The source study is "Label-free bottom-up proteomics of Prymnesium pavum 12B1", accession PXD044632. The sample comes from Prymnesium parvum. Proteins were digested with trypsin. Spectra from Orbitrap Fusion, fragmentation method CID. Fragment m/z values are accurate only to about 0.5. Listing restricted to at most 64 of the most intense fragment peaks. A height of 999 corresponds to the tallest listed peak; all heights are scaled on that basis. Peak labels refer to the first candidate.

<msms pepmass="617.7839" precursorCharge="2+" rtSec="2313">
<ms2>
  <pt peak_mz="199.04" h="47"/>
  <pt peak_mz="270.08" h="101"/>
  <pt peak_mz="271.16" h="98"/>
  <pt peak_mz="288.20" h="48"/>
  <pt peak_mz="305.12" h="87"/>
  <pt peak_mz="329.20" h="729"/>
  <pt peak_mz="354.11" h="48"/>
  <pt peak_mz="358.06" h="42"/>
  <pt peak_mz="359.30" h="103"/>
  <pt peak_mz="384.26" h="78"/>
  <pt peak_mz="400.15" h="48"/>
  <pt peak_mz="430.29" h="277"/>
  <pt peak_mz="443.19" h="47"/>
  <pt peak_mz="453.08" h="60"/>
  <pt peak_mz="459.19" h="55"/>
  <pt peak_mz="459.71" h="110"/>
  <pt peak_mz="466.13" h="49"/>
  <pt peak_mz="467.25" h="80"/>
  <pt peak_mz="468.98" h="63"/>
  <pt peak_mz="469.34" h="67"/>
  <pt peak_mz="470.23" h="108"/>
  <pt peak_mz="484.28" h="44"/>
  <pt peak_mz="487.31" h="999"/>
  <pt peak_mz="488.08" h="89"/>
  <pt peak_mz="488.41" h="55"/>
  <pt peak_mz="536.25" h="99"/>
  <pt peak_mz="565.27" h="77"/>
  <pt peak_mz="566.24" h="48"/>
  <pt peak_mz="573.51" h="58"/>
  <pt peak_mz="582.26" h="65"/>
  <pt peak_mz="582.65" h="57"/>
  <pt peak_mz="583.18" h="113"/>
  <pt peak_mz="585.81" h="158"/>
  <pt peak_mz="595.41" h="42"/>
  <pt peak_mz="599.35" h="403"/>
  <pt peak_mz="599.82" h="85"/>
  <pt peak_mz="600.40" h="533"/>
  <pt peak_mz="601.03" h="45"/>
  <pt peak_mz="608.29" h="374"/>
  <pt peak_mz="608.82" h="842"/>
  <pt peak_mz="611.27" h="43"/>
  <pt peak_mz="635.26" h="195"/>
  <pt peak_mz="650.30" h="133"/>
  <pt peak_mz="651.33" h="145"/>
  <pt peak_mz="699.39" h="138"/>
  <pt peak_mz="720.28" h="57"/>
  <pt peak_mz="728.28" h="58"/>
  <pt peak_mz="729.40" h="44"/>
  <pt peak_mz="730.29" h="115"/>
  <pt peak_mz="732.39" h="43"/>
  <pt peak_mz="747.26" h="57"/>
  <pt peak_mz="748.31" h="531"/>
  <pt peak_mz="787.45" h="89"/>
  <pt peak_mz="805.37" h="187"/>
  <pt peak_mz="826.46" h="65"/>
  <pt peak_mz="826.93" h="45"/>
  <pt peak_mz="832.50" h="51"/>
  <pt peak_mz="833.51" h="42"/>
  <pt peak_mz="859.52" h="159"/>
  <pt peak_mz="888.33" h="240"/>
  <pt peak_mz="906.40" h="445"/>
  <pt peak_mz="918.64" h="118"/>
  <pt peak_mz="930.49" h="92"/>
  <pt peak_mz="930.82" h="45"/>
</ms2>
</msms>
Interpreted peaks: 329.20 = y3 +PGR | 430.29 = y4 +T | 487.31 = y5 +G | 600.40 = y6 +I | 699.39 = y7 +V | 859.52 = y8 +C[Carbamidomethyl] | 930.49 = y9 +A | 305.12 = b3 +SGC[Carbamidomethyl] | 536.25 = b5 +AC[Carbamidomethyl] | 635.26 = b6 +V | 748.31 = b7 +I | 805.37 = b8 +G | 906.40 = b9 +T | 469.34 = y5-H2O | 470.23 = y5-NH3 | 358.06 = b4-H2O | 730.29 = b7-H2O | 787.45 = b8-H2O | 888.33 = b9-H2O | 608.82 = precursor-H2O^2
Matches:
1) SGC[Carbamidomethyl]AC[Carbamidomethyl]VIGTPGR	0.99
Formula: C48H83N17O17S2; Calculated mass: 1233.5594 Da; Mass error: -5.0 ppm; Bonds covered: 7 of 11; Protein: RNA helicase (AB1Y20_023078, A0AB34JG25); Position in protein: 249-260; Organism: Prymnesium parvum